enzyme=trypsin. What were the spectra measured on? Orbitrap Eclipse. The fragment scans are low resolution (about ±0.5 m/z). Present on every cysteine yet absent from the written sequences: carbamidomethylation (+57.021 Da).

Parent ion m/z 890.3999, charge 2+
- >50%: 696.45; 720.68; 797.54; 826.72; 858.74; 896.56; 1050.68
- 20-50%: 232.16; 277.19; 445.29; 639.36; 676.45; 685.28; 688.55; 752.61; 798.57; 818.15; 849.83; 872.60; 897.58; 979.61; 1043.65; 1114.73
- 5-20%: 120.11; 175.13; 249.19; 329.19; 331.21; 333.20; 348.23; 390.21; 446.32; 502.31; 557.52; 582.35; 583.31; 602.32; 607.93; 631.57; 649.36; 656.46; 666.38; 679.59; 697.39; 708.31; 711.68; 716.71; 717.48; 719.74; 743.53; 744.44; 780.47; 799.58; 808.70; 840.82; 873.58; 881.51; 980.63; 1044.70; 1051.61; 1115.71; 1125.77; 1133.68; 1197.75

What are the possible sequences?
* FEAGNM[Oxidation]AM[Oxidation]VTGGHNVGR - 0.99

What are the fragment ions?
y8 797.54; y7 696.45; y9 896.56; y4 445.29; y2 232.16; y15++ 752.61; y11 1114.73; y8 iso1 798.57; b2 277.19; y13++ 688.55; y10 1043.65; y9 iso1 897.58; y6 639.36; y5 582.35; prec-H2O++ 881.51; y7 iso1 697.39; a2 249.19; y1 175.13; y3 331.21; y12++ 631.57; y4 iso1 446.32; b5-NH3 502.31; b6-NH3 649.36; b3 348.23; y10 iso1 1044.70; b6 666.38; y11 iso1 1115.71; y8-NH3 780.47

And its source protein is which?
Ribosomal protein RPS4 (RPS4, A0A125YYJ1), residues 224 to 240.

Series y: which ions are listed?
y1, y2, y3, y4, y5, y6, y7, y8, y9, y10, y11, y12, y13 and y15.

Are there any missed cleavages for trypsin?
The peptide contains none.